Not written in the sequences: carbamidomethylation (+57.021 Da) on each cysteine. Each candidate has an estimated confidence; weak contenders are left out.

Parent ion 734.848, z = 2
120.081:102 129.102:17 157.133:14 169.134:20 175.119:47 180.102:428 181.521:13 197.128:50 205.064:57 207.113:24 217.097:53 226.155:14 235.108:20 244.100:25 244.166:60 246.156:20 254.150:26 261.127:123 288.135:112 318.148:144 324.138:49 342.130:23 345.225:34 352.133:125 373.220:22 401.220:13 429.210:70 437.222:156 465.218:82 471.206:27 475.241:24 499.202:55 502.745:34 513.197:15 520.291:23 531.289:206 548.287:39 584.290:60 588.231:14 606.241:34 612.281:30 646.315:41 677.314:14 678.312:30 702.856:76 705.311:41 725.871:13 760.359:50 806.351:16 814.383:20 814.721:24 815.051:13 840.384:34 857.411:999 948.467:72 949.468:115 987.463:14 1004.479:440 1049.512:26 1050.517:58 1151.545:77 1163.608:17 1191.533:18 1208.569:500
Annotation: {"175.119": "y1+", "246.156": "y2+", "345.225": "y3+", "531.289": "y5+", "646.315": "y6+", "760.359": "y7+", "857.411": "y8+", "429.210": "y8++", "1004.479": "y9+", "502.745": "y9++", "1151.545": "y10+", "1208.569": "y11+", "678.312": "y12++", "261.127": "b2+", "318.148": "b3+", "465.218": "b4+", "612.281": "b5+", "840.384": "y8-NH3+", "987.463": "y9-NH3+", "1191.533": "y11-NH3+", "197.128": "b2-CH4SO+", "254.150": "b3-CH4SO+", "401.220": "b4-CH4SO+", "548.287": "b5-CH4SO+", "806.351": "b7-NH3+", "437.222": "a4+", "584.290": "a5+", "205.064": "int M(+15.99)G", "352.133": "int M(+15.99)GF", "499.202": "int M(+15.99)GFF", "513.197": "int PNDGE", "120.081": "immonium F"}
Assignment: IM(+15.99)GFFPNDGEVAR (almost certain)
Calculated monoisotopic mass: 1467.6816 Da
Share of listed intensity explained: 71%
Backbone bonds with an ion: 11 of 12
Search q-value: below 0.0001
Protein: NADH-ubiquinone oxidoreductase 21kDa subunit N-terminal domain-containing protein (KIW84_014778, A0A9D5BNZ0)
Protein positions: 85-97
Neutral mass: 1467.681 Da
Residues whose order the peaks leave open: G9-E10

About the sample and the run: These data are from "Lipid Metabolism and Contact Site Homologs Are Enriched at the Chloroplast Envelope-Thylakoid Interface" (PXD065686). Species: Lathyrus oleraceus. Recorded for this sample: material: chloroplast membrane fraction; extract: sucrose gradient membrane fraction, in-gel tryptic digest. Cleaved with trypsin. Mass spectrometer used: Orbitrap Eclipse.